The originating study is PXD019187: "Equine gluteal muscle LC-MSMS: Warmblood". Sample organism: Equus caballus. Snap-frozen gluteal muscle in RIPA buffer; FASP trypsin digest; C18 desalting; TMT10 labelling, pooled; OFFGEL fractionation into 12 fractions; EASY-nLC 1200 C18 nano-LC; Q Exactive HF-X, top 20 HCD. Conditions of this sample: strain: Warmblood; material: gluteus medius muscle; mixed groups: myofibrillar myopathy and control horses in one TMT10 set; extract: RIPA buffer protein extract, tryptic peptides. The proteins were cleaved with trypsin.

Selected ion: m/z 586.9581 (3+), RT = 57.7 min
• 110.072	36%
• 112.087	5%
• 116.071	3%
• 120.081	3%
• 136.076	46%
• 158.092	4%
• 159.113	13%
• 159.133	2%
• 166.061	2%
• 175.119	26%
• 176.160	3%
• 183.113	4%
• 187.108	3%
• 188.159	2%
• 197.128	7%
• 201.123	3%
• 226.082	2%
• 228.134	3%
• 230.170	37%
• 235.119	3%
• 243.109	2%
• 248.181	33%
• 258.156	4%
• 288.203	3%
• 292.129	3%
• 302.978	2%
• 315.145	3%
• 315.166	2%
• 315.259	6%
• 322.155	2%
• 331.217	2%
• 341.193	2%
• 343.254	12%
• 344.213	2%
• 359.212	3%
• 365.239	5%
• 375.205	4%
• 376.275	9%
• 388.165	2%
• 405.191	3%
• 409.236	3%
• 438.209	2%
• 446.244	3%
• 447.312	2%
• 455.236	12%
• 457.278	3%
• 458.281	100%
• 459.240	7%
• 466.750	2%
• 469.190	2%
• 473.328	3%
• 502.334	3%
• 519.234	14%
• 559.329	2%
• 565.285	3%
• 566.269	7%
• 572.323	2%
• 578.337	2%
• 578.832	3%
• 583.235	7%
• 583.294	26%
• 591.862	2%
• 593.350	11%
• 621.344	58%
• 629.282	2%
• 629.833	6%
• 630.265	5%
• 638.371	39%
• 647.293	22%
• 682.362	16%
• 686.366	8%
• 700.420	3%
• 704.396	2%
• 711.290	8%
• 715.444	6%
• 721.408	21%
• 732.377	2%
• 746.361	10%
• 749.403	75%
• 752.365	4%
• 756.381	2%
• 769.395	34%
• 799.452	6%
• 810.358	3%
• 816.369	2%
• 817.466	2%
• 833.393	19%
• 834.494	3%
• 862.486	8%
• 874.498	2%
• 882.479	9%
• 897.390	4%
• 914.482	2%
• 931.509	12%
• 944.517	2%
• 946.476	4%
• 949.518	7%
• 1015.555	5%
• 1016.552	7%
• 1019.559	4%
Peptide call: (tmt)-LDYQISVQNM(ox)M(ox)R (confidence 0.99)
Chemical formula: C71[13C]4H124N19[15N]O24S2; Theoretical neutral mass: 1757.8643 Da; Share of listed intensity explained: 59%; Bonds covered: 11 of 11; Neutral mass: 1757.852 Da
Labelled peaks:
112.087 → Imm-R-17
136.076 → Imm-Y
158.092 → y1-17
159.113 → int. SV-28
175.119 → y1
183.113 → int. IS-18
187.108 → int. SV
201.123 → int. IS
228.134 → int. VQ
230.170 → tag ion
243.109 → int. QN
258.156 → y2-64
292.129 → int. YQ
315.166 → int. SVQ
315.259 → a1
322.155 → y2
343.254 → b1
405.191 → y3-64
458.281 → b2
469.190 → y3
519.234 → y4-64
583.235 → y4
593.350 → a3
621.344 → b3
647.293 → y5-64
711.290 → y5
721.408 → a4
732.377 → b4-17
746.361 → y6-64
749.403 → b4
810.358 → y6
833.393 → y7-64
834.494 → a5
862.486 → b5
897.390 → y7
931.509 → b6-18
946.476 → y8-64
949.518 → b6